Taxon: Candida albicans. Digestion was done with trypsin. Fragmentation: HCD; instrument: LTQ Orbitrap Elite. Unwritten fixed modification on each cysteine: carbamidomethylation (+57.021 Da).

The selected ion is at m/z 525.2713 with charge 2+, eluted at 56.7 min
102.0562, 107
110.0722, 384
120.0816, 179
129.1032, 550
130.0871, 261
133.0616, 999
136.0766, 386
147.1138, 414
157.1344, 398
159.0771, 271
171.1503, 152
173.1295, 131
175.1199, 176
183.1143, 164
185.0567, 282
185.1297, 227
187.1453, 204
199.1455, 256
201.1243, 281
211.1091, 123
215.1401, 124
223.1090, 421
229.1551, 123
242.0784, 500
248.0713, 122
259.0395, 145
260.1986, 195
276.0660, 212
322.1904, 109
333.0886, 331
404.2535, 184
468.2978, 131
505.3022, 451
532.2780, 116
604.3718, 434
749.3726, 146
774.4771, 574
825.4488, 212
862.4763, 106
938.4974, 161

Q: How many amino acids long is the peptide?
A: 10 amino acid residues.

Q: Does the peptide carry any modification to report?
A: None.

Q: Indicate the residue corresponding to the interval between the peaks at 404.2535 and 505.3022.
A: The gap comes to 101.0487. The residue that fits is threonine (T), residue mass 101.0477.

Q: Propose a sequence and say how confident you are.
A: DCGLVTGSLK
Chance of being right: 0.99

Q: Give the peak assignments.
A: y1-H2O (129.1032), y1-NH3 (130.0871), y1 (147.1138), a2 (248.0713), y2 (260.1986), b2 (276.0660), b3 (333.0886), y4 (404.2535), y5 (505.3022), y6 (604.3718), y8 (774.4771)

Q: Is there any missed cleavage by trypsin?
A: The peptide contains none.

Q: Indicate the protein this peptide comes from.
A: Mitochondrial 54S ribosomal protein YmL10/YmL18 (MRPL10, Q59ZI7), residues 129 to 138.